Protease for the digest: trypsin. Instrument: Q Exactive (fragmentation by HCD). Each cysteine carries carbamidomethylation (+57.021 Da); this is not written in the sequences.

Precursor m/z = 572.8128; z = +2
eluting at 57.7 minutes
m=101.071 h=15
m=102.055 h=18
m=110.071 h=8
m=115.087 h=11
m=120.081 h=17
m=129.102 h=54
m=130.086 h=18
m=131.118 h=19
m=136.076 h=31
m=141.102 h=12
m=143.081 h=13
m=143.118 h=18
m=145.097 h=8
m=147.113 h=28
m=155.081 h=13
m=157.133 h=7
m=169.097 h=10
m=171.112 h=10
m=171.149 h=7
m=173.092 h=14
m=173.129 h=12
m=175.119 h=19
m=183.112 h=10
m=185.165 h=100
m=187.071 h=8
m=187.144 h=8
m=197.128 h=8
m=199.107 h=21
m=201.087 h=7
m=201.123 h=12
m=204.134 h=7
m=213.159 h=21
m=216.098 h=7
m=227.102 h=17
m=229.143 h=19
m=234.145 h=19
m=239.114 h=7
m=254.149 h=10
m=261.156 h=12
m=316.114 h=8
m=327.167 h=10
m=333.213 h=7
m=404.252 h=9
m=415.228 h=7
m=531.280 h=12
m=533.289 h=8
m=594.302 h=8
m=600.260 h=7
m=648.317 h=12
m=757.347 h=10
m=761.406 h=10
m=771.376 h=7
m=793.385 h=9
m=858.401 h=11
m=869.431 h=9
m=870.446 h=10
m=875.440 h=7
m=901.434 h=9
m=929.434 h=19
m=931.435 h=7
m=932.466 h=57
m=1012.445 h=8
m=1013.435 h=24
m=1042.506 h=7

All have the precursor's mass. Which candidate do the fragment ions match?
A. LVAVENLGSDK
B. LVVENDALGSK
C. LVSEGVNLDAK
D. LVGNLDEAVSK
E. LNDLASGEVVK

LVGNLDEAVSK, labeled D.

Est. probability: 99%
Annotation:
102.055 → imm. E
129.102 → y(1)-18
130.086 → y(1)-17
147.113 → y(1)
185.165 → a(2)
213.159 → b(2)
234.145 → y(2)
316.114 → internal-DEA
333.213 → y(3)
404.252 → y(4)
533.289 → y(5)
648.317 → y(6)
761.406 → y(7)
875.440 → y(8)
932.466 → y(9)